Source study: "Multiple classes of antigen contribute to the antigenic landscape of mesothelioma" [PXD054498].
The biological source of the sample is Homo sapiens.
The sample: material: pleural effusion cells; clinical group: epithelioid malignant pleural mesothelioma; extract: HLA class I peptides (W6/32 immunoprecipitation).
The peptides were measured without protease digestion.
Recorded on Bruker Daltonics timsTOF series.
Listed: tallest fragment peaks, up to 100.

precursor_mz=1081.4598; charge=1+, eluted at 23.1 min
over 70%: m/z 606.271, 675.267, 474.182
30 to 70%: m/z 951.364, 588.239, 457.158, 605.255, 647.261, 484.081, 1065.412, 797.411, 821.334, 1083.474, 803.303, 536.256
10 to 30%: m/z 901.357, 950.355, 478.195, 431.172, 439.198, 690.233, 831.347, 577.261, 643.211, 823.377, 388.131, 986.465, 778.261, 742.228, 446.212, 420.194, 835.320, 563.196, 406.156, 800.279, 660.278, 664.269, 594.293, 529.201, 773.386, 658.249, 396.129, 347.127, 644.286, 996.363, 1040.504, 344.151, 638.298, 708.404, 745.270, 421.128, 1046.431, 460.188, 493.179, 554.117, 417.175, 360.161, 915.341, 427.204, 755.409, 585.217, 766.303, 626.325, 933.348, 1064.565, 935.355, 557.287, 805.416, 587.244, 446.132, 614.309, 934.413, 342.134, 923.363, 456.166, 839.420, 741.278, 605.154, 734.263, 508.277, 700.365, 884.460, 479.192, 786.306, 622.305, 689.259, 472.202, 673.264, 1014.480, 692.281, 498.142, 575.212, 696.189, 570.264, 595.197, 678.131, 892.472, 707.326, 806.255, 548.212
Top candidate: EEFAQSEEL, probability 0.98
Chemical formula: C46H68N10O20
Theoretical neutral mass: 1080.4611 Da
Precursor error: -8.0 ppm
Backbone bonds with an ion: 6 of 8
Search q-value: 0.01
From protein: Drebrin (DBN1, Q16643)
Species: Homo sapiens
Neutral mass: 1080.453 Da
Order not fixed by the main ion series: A4-Q5
Peaks accounted for:
406.156  b3
577.261  a5
587.244  b5-H2O
588.239  b5-NH3
605.255  b5
675.267  b6-NH3
692.281  b6
803.303  b7-H2O
821.334  b7
823.377  y7
933.348  b8-NH3
934.413  y8-H2O
950.355  b8